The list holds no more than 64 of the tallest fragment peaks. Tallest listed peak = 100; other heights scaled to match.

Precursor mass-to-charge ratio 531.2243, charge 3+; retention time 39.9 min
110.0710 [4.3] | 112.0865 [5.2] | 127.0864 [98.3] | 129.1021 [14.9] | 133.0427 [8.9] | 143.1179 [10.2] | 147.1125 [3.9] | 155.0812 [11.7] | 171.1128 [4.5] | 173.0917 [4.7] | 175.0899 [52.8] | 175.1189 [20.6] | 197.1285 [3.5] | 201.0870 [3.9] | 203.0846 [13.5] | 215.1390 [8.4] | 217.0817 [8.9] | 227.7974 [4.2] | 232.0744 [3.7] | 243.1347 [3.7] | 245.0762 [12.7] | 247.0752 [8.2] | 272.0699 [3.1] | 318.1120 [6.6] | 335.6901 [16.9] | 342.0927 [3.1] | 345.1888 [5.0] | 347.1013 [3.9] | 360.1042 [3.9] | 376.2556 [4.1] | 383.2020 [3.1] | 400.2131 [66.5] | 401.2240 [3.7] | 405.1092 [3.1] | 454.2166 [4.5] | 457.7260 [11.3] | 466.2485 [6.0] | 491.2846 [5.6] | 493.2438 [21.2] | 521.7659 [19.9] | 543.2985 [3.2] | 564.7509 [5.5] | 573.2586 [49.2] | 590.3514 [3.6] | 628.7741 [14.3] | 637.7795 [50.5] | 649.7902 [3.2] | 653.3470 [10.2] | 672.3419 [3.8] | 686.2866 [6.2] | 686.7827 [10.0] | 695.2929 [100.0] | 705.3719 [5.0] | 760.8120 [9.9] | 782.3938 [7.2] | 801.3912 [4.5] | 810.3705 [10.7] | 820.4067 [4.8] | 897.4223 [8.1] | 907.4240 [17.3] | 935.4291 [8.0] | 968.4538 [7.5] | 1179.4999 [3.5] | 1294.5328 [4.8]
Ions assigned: [(112.0865, "imm. R-NH3"), (133.0427, "imm. C(cam)"), (175.0899, "a2"), (175.1189, "y1"), (203.0846, "b2"), (217.0817, "internal DE-CO"), (232.0744, "internal C[Carbamidomethyl]A"), (245.0762, "internal DE"), (247.0752, "internal MD"), (318.1120, "b3"), (335.6901, "y6++"), (347.1013, "internal C[Carbamidomethyl]AD"), (383.2020, "y3-NH3"), (400.2131, "y7++"), (405.1092, "internal DEC[Carbamidomethyl]"), (457.7260, "y8++"), (493.2438, "y9++"), (564.7509, "y10-NH3++"), (573.2586, "y10++"), (628.7741, "y11-H2O++"), (637.7795, "y11++"), (653.3470, "y6-NH3"), (686.2866, "y12-H2O++"), (686.7827, "y12-NH3++"), (695.2929, "y12++"), (760.8120, "y13++"), (782.3938, "y7-NH3"), (897.4223, "y8-NH3"), (968.4538, "y9-NH3")]
Proposed peptides:
1. AMDEC[Carbamidomethyl]ADEGGRPQR, 99%
Modifications: carbamidomethylation on C5
Molecular formula: C60H98N22O25S2
Monoisotopic mass: 1590.6515 Da
Cleavages seen: 9 of 13
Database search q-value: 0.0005
Measured neutral mass: 1590.651 Da
Cleavage: one end was not made by the enzyme
Order not fixed by the main ion series: G9-Q13

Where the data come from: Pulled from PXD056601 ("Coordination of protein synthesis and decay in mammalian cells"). The sample originates from Mus musculus. The enzyme used for digestion was trypsin. The instrument was Orbitrap Exploris 480, and the fragmentation method was HCD.